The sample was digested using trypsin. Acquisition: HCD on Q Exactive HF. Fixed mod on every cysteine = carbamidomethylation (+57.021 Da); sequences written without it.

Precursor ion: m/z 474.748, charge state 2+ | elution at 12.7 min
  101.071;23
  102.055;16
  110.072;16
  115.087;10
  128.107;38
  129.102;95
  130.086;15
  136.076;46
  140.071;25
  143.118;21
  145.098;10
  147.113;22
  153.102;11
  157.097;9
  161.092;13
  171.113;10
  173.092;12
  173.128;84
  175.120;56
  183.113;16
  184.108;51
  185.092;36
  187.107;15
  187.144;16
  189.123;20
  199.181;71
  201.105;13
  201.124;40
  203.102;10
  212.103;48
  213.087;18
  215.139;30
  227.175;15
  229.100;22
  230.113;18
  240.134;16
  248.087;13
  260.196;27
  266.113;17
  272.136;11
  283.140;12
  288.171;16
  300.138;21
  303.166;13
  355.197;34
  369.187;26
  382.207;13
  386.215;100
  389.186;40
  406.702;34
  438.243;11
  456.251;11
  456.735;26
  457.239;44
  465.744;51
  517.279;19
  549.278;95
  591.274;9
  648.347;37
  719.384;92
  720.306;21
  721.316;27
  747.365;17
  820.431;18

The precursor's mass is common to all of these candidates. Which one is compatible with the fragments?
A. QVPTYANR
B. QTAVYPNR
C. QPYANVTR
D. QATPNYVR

B; QTAVYPNR.

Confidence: 99%
Peak labels: 175.120 (y1) | 386.215 (y3) | 549.278 (y4) | 648.347 (y5) | 719.384 (y6) | 820.431 (y7) | 230.113 (b2) | 272.136 (y2-NH3) | 369.187 (y3-NH3) | 212.103 (b2-H2O) | 213.087 (b2-NH3) | 283.140 (b3-H2O) | 382.207 (b4-H2O) | 101.071 (a1) | 465.744 (p-H2O(2+)) | 136.076 (imm. Y)